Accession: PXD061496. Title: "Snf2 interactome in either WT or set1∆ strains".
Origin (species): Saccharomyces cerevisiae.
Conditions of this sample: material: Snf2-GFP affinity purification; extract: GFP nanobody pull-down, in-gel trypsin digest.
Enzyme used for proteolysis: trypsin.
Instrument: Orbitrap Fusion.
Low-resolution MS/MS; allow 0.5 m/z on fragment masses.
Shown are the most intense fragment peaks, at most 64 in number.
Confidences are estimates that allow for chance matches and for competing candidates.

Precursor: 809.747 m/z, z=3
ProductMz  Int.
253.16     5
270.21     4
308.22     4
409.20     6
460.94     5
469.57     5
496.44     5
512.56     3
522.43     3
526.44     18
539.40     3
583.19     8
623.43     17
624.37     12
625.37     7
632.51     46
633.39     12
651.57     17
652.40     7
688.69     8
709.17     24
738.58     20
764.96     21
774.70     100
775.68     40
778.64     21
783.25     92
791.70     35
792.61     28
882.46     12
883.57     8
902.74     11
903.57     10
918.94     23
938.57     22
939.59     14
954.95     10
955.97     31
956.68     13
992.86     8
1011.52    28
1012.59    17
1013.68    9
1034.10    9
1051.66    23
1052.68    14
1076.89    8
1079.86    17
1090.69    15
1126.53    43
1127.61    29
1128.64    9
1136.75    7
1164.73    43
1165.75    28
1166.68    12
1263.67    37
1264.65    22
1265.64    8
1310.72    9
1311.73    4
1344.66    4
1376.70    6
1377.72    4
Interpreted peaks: 409.20 y3, 522.43 y4, 623.43 y5, 882.46 y7, 1011.52 y8, 1126.53 y9, 1263.67 y10, 632.51 y10++, 1376.70 y11, 688.69 y11++, 902.74 y15++, 1079.86 y18++, 270.21 b2, 496.44 b4, 938.57 b8, 1051.66 b9, 526.44 b9++, 1164.73 b10, 583.19 b10++, 651.57 b11++, 709.17 b12++, 253.16 b2-NH3, 883.57 y7 iso1, 939.59 b8 iso1, 1012.59 y8 iso1, 1052.68 b9 iso1, 1127.61 y9 iso1, 1165.75 b10 iso1, 1264.65 y10 iso1, 1377.72 y11 iso1
Peptide call: LRPEQLSNIIHDESD(cam)TISFR (prob. 50%); alternatively LRPEQLSNIIHDE(cam)SDTISFR (prob. 15%)